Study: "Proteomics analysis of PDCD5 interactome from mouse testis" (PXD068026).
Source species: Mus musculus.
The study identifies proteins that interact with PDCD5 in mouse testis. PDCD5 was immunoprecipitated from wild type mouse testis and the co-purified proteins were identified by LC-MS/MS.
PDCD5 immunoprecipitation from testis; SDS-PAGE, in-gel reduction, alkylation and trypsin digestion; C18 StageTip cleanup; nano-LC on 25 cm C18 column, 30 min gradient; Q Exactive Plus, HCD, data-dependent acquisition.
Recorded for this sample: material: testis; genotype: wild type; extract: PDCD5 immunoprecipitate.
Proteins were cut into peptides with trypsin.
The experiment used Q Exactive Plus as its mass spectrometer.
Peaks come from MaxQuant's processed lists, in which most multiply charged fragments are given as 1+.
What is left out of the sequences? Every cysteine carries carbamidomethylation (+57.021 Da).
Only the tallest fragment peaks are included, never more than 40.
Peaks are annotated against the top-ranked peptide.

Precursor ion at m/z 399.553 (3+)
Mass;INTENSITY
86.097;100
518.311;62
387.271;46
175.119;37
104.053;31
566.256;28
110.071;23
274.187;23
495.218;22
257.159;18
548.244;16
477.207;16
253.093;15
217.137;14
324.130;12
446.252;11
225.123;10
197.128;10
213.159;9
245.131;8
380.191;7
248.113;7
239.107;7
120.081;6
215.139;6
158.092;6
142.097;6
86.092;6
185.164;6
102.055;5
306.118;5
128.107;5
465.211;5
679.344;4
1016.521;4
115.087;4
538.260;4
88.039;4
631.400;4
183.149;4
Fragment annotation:
- immonium L/I, 86.097
- y4, 518.311
- y3, 387.271
- y1, 175.119
- immonium M, 104.053
- b5, 566.256
- immonium H, 110.071
- y2, 274.187
- b4, 495.218
- y2-NH3, 257.159
- b5-H2O, 548.244
- b4-H2O, 477.207
- int(HD), 253.093
- int(IM-CO), 217.137
- int(HDA), 324.130
- b2-H2O, 225.123
- int(IV), 213.159
- int(IM), 245.131
- b3, 380.191
- b4^2, 248.113
- b4-H2O^2, 239.107
- a2, 215.139
- y1-NH3, 158.092
- int(IV-CO), 185.164
- a1, 102.055
- b6, 679.344
- a5, 538.260
- immonium D, 88.039
- y5, 631.400
Proposed peptide: (+42.01)-SLHDAIMIVR
How sure: 90%
Mods: acetylation on the N-terminus
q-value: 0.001
From protein: T-complex protein 1 subunit eta (Cct7, P80313)
Taxon: Mus musculus